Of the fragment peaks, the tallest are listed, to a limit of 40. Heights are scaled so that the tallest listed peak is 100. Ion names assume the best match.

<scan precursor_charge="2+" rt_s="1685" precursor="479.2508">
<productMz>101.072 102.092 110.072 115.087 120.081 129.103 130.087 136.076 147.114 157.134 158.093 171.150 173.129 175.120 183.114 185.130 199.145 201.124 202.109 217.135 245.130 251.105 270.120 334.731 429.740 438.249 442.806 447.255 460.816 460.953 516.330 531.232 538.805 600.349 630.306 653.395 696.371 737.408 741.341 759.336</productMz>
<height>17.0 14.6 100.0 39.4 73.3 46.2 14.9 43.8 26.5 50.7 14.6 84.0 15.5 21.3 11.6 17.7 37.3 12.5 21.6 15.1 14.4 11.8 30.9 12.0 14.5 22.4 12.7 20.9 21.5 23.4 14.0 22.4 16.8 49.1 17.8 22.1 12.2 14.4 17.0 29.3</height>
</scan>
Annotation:
m/z 270.120: y2
m/z 531.232: y5
m/z 630.306: y6
m/z 759.336: y7
m/z 199.145: b2
m/z 741.341: y7-H2O
m/z 171.150: a2
m/z 110.072: immonium H
m/z 120.081: immonium F
Best candidate: VVEVGGFHN
Confidence in the match: probable, 90%
PTMs: none
Mass error: +16.1 ppm
From protein: Glycerol-3-phosphate dehydrogenase, mitochondrial (GUT2, P32191)

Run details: Taxon: Saccharomyces cerevisiae. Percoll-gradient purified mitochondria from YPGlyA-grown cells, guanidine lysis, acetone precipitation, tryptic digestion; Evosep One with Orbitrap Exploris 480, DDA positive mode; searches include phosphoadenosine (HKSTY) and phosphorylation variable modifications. The sample: material: mitochondria; genotype: fmp40 deletion; method: Orbitrap Exploris 480, DDA positive mode. Digested with trypsin. MS/MS fragmentation: HCD.